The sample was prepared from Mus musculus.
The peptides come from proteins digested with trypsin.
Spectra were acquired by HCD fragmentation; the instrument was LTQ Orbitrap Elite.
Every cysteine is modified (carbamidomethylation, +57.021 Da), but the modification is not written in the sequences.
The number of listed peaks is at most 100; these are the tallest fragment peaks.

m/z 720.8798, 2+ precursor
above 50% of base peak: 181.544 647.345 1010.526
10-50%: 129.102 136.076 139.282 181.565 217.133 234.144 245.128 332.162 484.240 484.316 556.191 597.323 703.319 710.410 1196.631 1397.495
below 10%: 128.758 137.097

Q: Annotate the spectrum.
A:
234.14 → y(2)
484.24 → y(4)
597.32 → y(5)
710.41 → y(6)
1010.53 → y(8)
1196.63 → y(10)
647.35 → y(11)^2
245.13 → b(2)
332.16 → b(3)
129.10 → y(1)-18
217.13 → a(2)
136.08 → imm. Y

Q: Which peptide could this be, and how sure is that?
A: FPSVNWLISYSK
Confidence in the match: almost certain, 99%
Also possible: none

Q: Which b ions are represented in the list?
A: b2 and b3.